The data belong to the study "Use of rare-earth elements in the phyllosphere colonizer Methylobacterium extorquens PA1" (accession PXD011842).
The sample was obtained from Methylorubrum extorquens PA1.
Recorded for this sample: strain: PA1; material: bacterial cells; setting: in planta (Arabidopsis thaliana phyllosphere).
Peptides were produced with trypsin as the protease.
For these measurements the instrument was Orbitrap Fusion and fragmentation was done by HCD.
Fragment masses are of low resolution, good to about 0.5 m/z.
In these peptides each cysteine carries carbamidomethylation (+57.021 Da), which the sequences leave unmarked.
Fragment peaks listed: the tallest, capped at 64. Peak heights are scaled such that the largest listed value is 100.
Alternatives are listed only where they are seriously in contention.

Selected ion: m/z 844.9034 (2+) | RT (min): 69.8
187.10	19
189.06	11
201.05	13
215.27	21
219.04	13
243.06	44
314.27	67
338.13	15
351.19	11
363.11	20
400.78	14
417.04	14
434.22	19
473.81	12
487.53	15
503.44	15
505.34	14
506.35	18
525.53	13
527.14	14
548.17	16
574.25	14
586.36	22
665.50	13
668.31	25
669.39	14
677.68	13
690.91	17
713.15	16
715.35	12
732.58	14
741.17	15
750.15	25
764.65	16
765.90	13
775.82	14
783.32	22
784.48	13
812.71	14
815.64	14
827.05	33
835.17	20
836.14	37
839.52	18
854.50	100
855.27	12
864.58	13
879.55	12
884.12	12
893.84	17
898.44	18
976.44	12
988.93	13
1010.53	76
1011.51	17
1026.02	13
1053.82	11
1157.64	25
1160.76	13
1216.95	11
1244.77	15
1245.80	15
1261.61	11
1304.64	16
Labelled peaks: 215.27 a2, 243.06 b2, 314.27 b3, 363.11 y3, 434.22 y4, 505.34 y5, 668.31 y6, 669.39 y6 M+1, 783.32 y7, 784.48 y7 M+1, 836.14 precursor-H2O²⁺, 854.50 y8, 1010.53 y10, 1011.51 y10 M+1, 1157.64 y11, 1244.77 y12, 1245.80 y12 M+1
Putative IDs: {"LEAMSFGVADYAASTR": "99%"}
Molecular formula: C73H113N19O25S; Monoisotopic mass: 1687.7876 Da; Error: +2.8 ppm; Explained intensity: 44%; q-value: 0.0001; Source protein: CoA ester lyase (mclA, P71503); Taxon: Methylorubrum extorquens; Residues whose order the peaks leave open: L1-E2, G7-V8, S14-R16